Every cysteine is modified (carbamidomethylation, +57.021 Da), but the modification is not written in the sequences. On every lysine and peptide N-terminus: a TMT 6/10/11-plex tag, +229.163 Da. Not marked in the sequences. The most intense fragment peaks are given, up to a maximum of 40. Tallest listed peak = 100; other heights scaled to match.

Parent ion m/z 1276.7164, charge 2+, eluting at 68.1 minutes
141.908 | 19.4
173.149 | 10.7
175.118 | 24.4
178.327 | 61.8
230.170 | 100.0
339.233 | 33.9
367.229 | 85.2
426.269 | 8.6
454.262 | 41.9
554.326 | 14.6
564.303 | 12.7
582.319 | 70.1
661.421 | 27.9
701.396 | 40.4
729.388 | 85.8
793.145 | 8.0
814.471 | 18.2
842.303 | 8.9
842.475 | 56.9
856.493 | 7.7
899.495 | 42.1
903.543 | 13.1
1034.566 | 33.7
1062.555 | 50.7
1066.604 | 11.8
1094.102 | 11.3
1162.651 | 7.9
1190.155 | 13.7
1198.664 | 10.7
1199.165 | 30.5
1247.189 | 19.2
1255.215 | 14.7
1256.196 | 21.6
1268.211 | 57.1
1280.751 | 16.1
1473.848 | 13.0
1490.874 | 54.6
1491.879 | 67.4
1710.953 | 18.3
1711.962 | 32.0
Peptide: HSQFIGYPITLYLEKER
Estimated confidence: moderate, 65%
Alternative assignments: HSQFLGYPITLYLEKER (very weak, 35%)
Neutral mass: 2551.418 Da
Fragment matches, assuming the first:
mz,ion
230.170,cleaved tag
729.388,b4
367.229,b1
582.319,b3
1491.879,y10 M+1
1268.211,precursor-NH3^2
842.475,b5
1490.874,y10
1062.555,b7
899.495,b6
454.262,b2
701.396,a4
339.233,a1
1034.566,a7
1711.962,y12 M+1
661.421,y3
175.118,y1
1710.953,y12
814.471,a5
1280.751,y8
554.326,a3
903.543,y5
1473.848,y10-NH3
564.303,b3-H2O
1066.604,y6
426.269,a2
1162.651,y7-NH3

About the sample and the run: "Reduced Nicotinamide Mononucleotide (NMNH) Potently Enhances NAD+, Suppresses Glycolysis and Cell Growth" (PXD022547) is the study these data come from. Organism(s): Homo sapiens. The sample: material: cultured cells. The proteins underwent trypsin digestion. Mass spectrometer Orbitrap Fusion Lumos, fragmentation HCD.